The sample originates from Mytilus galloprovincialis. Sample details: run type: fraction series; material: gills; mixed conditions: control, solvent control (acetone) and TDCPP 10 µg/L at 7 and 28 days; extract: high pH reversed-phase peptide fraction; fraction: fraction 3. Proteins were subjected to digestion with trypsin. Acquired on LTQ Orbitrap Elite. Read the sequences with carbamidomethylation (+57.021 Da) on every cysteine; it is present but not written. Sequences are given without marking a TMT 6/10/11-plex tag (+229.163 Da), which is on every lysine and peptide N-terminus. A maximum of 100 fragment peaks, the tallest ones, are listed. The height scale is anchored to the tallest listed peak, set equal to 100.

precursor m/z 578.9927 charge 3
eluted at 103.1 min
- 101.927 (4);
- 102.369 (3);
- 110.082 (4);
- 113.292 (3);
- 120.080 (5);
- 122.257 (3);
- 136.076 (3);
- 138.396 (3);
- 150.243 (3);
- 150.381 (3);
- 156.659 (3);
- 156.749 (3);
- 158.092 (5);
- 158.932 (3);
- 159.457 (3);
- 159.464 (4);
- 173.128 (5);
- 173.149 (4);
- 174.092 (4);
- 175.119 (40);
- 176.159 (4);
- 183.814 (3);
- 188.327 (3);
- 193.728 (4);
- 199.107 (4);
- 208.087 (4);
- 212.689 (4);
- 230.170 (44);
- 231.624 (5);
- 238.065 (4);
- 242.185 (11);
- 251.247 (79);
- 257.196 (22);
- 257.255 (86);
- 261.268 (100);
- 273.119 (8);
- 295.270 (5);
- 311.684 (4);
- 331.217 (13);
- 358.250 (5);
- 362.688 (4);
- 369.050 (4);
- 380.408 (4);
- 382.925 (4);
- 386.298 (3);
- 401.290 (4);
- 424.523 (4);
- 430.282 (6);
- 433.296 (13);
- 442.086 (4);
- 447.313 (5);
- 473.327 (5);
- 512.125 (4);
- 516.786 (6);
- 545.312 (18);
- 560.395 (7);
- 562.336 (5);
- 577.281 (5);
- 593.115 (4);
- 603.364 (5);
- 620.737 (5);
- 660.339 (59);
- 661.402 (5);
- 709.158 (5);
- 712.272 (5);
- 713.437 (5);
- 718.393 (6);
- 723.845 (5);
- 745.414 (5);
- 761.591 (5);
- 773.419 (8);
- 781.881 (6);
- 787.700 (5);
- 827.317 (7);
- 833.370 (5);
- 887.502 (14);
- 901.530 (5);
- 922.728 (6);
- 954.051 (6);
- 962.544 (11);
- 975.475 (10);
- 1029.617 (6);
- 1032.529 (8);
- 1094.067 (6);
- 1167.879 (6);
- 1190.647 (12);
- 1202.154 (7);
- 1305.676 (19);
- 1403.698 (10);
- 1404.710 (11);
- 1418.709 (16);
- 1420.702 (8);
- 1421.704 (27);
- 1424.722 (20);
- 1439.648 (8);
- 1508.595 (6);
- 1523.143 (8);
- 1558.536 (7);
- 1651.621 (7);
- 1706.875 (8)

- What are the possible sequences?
  TVDDLSN[Deamidated]KIDR
Confidence: fairly confident
Not ruled out: nothing close

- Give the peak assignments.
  [(158.092, "y1-NH3+"), (175.119, "y1+"), (230.170, "tag ion"), (273.119, "y2-NH3+"), (331.217, "b1+"), (430.282, "b2+"), (545.312, "b3+"), (660.339, "b4+"), (773.419, "b5+"), (962.544, "y6+"), (975.475, "b7+"), (1190.647, "y8+"), (1305.676, "y9+")]

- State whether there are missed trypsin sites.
  1 altogether: after K8.

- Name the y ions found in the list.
  y1, y6, y8 and y9.

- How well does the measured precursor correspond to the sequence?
  The error is -0.1 ppm relative to the theoretical m/z of 578.9928.